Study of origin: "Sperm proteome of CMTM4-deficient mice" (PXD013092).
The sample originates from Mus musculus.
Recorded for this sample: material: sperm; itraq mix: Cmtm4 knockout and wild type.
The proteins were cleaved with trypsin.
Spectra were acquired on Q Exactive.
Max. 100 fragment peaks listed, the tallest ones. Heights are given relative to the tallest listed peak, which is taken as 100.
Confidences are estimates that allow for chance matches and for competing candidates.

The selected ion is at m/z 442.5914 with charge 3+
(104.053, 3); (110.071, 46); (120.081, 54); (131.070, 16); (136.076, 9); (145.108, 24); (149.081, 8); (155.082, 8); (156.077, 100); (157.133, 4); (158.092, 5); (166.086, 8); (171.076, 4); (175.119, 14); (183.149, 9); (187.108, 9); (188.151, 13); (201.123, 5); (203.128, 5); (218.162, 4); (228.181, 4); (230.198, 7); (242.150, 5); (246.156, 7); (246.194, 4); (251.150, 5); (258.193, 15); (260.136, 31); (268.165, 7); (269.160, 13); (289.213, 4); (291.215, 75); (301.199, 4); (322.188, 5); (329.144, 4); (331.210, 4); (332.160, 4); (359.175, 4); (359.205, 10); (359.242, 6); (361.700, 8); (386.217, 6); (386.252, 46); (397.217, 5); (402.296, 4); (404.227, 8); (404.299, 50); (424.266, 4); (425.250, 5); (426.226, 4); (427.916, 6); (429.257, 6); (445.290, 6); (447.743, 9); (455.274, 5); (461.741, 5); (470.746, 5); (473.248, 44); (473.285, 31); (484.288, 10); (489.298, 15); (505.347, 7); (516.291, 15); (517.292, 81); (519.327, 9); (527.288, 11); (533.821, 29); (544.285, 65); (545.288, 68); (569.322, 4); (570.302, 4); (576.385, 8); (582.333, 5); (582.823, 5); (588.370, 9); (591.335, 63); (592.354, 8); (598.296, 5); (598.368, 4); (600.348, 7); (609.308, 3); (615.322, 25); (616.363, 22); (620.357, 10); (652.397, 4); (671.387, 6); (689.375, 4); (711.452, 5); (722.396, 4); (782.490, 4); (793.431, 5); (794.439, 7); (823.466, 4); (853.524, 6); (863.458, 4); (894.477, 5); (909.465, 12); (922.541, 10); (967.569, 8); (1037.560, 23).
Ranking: {"[iTRAQ4plex]-TLFTDEALK[iTRAQ4plex]": "40%", "[iTRAQ4plex]-TSFEIAELK[iTRAQ4plex]": "20%"}
Another sequence also explains some of the peaks.
Assignments for the first candidate:
* 291.215 = y1
* 120.081 = imm. F
* 404.299 = y2
* 145.108 = intact tag
* 246.156 = b1
* 359.242 = b2
* 218.162 = a1